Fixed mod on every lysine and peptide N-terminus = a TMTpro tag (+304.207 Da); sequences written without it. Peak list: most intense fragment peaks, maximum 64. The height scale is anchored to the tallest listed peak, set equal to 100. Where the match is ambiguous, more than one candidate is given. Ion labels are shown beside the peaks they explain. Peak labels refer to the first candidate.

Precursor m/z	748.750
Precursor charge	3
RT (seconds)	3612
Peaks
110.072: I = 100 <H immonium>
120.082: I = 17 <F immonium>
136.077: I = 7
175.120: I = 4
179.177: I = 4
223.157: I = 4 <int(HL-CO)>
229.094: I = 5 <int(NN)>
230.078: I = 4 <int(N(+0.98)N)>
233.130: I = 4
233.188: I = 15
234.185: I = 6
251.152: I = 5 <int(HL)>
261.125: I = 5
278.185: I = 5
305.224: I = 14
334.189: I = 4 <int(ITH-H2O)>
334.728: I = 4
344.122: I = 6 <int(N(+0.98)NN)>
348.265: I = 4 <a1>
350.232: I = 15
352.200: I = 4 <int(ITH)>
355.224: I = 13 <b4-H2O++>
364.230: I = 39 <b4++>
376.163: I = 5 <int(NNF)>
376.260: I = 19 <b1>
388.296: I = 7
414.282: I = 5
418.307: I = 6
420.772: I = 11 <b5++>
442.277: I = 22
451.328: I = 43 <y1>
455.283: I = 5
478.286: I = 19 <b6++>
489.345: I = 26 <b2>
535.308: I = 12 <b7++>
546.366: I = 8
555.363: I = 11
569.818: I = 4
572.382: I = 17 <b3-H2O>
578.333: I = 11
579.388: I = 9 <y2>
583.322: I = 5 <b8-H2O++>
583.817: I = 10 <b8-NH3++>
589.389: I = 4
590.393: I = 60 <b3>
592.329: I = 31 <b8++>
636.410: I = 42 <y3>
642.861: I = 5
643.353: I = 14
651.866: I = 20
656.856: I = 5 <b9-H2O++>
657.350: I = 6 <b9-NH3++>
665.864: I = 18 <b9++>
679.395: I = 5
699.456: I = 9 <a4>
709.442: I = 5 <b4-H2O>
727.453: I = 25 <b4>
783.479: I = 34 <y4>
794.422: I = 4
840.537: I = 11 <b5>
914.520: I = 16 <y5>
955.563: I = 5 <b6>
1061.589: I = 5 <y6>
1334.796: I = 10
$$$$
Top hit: AITHLN(+0.98)NNFMFGQK
Posterior probability: 98%
Modifications: deamidation on N6
Calculated mass: 2243.2018 Da
Intensity explained: 74%
Backbone bonds with an ion: 13 of 13
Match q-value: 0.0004
Protein's organism: Mus musculus
Measured neutral mass: 2243.228 Da

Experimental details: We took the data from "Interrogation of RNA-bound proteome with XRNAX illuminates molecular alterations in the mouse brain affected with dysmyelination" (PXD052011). The sample is from Mus musculus. Recorded for this sample: material: whole brain. Proteolysis: trypsin. MS instrument: Q Exactive HF-X | fragmentation: HCD.